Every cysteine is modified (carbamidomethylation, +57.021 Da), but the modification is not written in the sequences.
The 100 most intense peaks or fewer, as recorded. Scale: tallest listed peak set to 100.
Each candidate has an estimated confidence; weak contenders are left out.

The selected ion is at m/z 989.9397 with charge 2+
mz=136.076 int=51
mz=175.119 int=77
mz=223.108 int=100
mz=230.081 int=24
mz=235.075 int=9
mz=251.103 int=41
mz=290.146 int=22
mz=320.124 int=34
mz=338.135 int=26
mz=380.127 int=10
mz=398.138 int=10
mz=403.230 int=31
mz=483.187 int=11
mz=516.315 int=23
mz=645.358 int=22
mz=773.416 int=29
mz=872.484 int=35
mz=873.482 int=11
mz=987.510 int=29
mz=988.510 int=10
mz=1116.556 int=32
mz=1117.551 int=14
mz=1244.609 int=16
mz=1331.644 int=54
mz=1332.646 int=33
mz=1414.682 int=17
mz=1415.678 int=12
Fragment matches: 223.108 is a2 | 175.119 is y1 | 1331.644 is y11 | 136.076 is imm. Y | 251.103 is b2 | 872.484 is y7 | 320.124 is b3-18 | 1332.646 is y11 isotope | 1116.556 is y9 | 403.230 is y3 | 773.416 is y6 | 987.510 is y8 | 338.135 is b3 | 516.315 is y4 | 290.146 is y2 | 645.358 is y5 | 1414.682 is y12-64 | 1244.609 is y10 | 1117.551 is y9 isotope | 1415.678 is y12-64 isotope | 873.482 is y7 isotope | 483.187 is b4-18 | 988.510 is y8 isotope | 398.138 is internal SYM(ox) | 380.127 is internal SYM(ox)-18 | 235.075 is internal M(ox)S
Candidate: SYSYM(ox)SQEDVQELLDR
Estimated probability: 0.99
Runners-up: none in contention
Modifications: oxidation on M5
Chemical formula: C83H127N21O33S
Monoisotopic mass: 1977.8626 Da
Precursor mass error: +1.1 ppm
Matched intensity: 97%
Cleavages seen: 13 of 15
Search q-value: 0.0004
Precursor neutral mass: 1977.865 Da
Order not shown by the fragments: S1-Y2, Y4-M5

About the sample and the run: The biological material was derived from Rattus norvegicus. Sample conditions: method: nanoLC-MS/MS, data-dependent acquisition, label-free. Protease: trypsin.